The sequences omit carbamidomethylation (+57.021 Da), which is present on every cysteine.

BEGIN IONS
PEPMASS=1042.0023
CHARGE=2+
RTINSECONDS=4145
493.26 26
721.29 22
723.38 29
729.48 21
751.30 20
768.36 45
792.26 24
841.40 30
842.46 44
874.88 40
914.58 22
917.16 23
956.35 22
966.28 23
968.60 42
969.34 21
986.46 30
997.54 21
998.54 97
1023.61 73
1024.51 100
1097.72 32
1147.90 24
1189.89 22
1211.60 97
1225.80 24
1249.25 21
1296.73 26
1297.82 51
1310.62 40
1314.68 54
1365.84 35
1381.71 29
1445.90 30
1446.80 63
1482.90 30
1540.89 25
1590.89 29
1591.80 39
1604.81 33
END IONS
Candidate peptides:
1) ISDDLGTAVNVM[Oxidation]QMVFGNR (fairly confident, 85%)
2) ISDDLGTAVNVMQM[Oxidation]VFGNR (doubtful, 5%)
Positional isomers that this scan does not fully resolve.
Elemental formula: C87H143N25O30S2
Intensity explained: 30%
Cleavages seen: 8 of 18
Precursor neutral mass: 2081.990 Da
Matched peaks, taking the likeliest candidate:
493.26 y4
723.38 y6
986.46 b10
998.54 y8
1097.72 y9
1211.60 y10
1310.62 y11
1381.71 y12
1482.90 y13
1590.89 b15

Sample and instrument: The sample originates from Cutibacterium granulosum DSM 20700. Proteins were cut into peptides with trypsin. The instrument was Orbitrap Fusion Lumos, and the fragmentation method was CID. Expect fragment mass errors of up to 0.5 m/z.